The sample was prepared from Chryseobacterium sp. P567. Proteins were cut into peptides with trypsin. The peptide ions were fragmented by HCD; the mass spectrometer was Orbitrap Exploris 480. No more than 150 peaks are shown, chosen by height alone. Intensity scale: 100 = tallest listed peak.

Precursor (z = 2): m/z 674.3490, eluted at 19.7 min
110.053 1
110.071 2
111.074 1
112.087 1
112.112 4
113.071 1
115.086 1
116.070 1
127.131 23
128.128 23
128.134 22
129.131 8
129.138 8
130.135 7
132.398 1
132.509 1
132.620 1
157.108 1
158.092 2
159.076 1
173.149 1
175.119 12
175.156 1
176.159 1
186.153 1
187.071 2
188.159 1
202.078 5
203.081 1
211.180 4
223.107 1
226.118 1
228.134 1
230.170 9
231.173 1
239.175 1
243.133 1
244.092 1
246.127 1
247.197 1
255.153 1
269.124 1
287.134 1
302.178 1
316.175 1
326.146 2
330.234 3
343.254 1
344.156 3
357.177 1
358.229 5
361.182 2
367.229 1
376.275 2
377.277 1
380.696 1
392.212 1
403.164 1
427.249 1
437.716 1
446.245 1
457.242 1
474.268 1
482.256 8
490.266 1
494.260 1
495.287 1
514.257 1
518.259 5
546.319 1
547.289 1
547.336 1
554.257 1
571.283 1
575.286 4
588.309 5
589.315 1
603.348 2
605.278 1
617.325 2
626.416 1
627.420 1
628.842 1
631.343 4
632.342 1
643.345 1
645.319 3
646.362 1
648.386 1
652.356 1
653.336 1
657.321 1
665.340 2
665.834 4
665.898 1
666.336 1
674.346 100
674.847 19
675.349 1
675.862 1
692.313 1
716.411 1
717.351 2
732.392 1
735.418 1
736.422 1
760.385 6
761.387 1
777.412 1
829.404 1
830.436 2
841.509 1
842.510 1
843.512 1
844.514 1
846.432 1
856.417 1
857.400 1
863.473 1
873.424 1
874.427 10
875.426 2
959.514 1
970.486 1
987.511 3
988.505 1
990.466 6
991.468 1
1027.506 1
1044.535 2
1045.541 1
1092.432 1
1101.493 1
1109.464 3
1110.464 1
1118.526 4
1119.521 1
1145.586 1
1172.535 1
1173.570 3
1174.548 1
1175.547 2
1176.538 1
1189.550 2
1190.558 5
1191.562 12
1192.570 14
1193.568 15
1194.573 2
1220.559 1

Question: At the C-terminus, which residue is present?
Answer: R, that is, arginine.

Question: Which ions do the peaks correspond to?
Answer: 175.119 = y_1+ +R, 361.182 = y_3+ +GE, 474.268 = y_4+ +I, 588.309 = y_5+ +N, 717.351 = y_6+ +E, 830.436 = y_7+ +I, 990.466 = y_8+ +C[Carbamidomethyl], 358.229 = b_1+ +[TMT6plex]-Q, 518.259 = b_2+ +C[Carbamidomethyl], 631.343 = b_3+ +I, 760.385 = b_4+ +E, 874.427 = b_5+ +N, 987.511 = b_6+ +I, 1044.535 = b_7+ +G, 1173.570 = b_8+ +E, 157.108 = y_1-H2O+, 158.092 = y_1-NH3+, 287.134 = y_2-NH3+, 344.156 = y_3-NH3+, 457.242 = y_4-NH3+, 571.283 = y_5-NH3+, 856.417 = b_5-H2O+, 857.400 = b_5-NH3+, 970.486 = b_6-NH3+, 1027.506 = b_7-NH3+, 330.234 = a_1+, 490.266 = a_2+, 603.348 = a_3+, 732.392 = a_4+, 846.432 = a_5+, 959.514 = a_6+, 1145.586 = a_8+, 665.340 = p-H2O++, 665.834 = p-NH3++, 674.346 = p++, 357.177 = internal IEN, 403.164 = internal C[Carbamidomethyl]IE, 112.087 = imm R-NH3, 230.170 = intact tag, 127.131 = tag reporter, 128.128 = tag reporter, 128.134 = tag reporter, 129.131 = tag reporter, 129.138 = tag reporter, 130.135 = tag reporter, 231.173 = intact tag isotope, 589.315 = y_5+ isotope, 632.342 = b_3+ isotope, 666.336 = p-NH3++ isotope, 674.847 = p++ isotope, 675.349 = p++ 2nd isotope, 761.387 = b_4+ isotope, 875.426 = b_5+ isotope, 991.468 = y_8+ isotope, 1045.541 = b_7+ isotope

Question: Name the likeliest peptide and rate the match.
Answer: [TMT6plex]-QC[Carbamidomethyl]IENIGER
How sure: 0.99

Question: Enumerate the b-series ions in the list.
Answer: b1, b2, b3, b4, b5, b6, b7 and b8.